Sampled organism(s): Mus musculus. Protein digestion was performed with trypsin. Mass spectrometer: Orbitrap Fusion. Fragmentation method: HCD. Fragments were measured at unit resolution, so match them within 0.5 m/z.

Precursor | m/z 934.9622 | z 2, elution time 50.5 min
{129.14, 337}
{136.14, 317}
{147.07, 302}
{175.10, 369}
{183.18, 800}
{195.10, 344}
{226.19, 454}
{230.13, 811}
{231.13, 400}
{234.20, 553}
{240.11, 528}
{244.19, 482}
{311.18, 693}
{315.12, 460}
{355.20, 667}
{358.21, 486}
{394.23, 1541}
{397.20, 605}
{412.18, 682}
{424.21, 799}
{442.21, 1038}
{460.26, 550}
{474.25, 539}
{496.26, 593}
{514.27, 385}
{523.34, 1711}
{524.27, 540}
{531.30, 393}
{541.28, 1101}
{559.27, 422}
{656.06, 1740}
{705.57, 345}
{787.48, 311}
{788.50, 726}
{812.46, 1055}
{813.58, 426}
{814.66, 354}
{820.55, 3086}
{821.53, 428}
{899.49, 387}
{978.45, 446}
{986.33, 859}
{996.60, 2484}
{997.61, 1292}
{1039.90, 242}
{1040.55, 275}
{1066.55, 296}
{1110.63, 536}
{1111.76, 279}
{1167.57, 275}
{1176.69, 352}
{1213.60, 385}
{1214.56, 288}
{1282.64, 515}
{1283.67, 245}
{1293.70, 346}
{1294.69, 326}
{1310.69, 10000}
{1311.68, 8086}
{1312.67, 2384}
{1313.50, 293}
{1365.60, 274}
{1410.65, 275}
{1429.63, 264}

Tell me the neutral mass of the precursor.
It comes to 1867.910 Da, via (m/z − 1.00728) × 2.

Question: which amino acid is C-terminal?
Arginine, i.e. R.

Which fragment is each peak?
175.10 = y1+, 226.19 = b3-H2O+, 244.19 = b3+, 355.20 = b4-H2O+, 442.21 = b5-H2O+, 460.26 = b5+, 474.25 = y4+, 531.30 = a6+, 541.28 = b6-H2O+, 559.27 = b6+, 656.06 = y12++, 705.57 = y13++, 812.46 = y7+, 899.49 = y8+, 996.60 = y9+, 997.61 = y9+ iso1, 1040.55 = b11-NH3+, 1110.63 = y10+, 1111.76 = y10+ iso1, 1213.60 = y11+, 1214.56 = y11+ iso1, 1293.70 = y12-NH3+, 1294.69 = y12-NH3+ iso1, 1310.69 = y12+, 1311.68 = y12+ iso1

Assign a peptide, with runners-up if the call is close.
{"AATESVPCNPSPLQGELR": 0.99}

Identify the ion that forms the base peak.
It is y12+ at m/z 1310.69: the last 12 residues (PCNPSPLQGELR), charge 1+.

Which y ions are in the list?
y1, y4, y7, y8, y9, y10, y11, y12 and y13.